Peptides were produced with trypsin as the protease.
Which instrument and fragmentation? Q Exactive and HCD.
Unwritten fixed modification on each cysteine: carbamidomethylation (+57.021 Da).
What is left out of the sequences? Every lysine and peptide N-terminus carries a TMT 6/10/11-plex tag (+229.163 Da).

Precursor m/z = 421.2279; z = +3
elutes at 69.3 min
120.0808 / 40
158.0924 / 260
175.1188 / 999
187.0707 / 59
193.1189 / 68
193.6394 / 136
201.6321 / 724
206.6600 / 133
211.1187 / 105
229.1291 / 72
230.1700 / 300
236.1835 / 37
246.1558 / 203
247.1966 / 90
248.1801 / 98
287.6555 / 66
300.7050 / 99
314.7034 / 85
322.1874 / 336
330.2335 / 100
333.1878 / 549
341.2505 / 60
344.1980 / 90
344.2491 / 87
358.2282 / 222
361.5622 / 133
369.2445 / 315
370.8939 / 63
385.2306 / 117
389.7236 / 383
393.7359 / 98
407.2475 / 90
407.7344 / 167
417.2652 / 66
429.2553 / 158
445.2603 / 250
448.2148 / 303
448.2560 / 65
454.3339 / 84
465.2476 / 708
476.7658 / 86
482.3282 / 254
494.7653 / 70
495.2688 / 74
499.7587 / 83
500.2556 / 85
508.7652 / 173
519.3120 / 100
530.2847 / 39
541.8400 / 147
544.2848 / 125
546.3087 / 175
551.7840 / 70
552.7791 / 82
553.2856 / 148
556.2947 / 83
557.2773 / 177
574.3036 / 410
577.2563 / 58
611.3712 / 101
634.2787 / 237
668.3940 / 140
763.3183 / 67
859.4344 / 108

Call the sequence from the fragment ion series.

The precursor ion at m/z 421.2279 carries charge 3+, so its neutral mass is 1260.662 Da.

Take water plus a proton (19.018) as the start and read the y series from the C-terminus:
y1 175.1188: +156.1010 = R
y2 246.1558: +71.0370 = A
y3 333.1878: +87.0320 = S
y4 448.2148: +115.0270 = D
y5 577.2563: +129.0415 = E
y6 634.2787: +57.0224 = G
y7 763.3183: +129.0396 = E
Whole peptide (MH+) minus the last y ion: 498.35 = possibly L/I + R, after taking off the terminal +229.16

Reading, N- to C-terminus: [gap 498.35]EGEDSAR (unresolved stretches are given as masses).

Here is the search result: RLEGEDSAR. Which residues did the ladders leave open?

498.35 = (tmt)-RL (calculated 498.348)
The peptide's calculated mass is 1260.663 Da.

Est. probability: 0.99
Peak annotations: y1-NH3 = 158.0924 | y1 = 175.1188 | internal EG = 187.0707 | b1++ = 193.6394 | y2-NH3 = 229.1291 | intact tag = 230.1700 | y2 = 246.1558 | b3++ = 314.7034 | y3 = 333.1878 | b5++ = 407.7344 | y4 = 448.2148 | b6++ = 465.2476 | b2-NH3 = 482.3282 | b7-H2O++ = 499.7587 | b7-NH3++ = 500.2556 | b7++ = 508.7652 | b8++ = 544.2848 | y5 = 577.2563 | b3-NH3 = 611.3712 | y6 = 634.2787 | b4-NH3 = 668.3940 | y7 = 763.3183